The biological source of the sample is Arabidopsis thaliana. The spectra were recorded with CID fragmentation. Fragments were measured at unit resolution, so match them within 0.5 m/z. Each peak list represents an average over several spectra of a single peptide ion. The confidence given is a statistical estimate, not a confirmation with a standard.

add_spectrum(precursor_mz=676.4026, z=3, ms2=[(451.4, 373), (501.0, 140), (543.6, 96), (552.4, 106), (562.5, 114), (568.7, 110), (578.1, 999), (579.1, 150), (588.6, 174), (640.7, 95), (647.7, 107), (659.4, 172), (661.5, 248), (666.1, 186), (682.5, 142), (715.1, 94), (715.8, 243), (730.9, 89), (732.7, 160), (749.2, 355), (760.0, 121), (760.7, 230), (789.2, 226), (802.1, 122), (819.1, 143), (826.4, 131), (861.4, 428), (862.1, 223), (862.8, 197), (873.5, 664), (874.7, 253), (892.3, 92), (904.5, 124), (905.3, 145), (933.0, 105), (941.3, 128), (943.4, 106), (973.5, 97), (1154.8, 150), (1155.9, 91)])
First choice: [+304.2054]-AIGDVIPGPMLAHK[+304.2054] (0.99)
Mods: an iTRAQ 8-plex tag on the N-terminus and an iTRAQ 8-plex tag on K14 | Elemental formula: C78[13C]14H155N23[15N]2O23S | Bond coverage: 7 of 13 | Order taken from the database: A1-D4, P7-G8, P9-L11
Annotated peaks:
451.4: y1 +K[+304.2054]
588.6: y2 +H
659.4: y3 +A
501.0: y6^2 +PML
1154.8: y8 +PG
578.1: y8^2
661.5: b4
760.7: b5 +V
873.5: b6 +I
789.2: b13^2
874.7: b6 13C
1155.9: y8 13C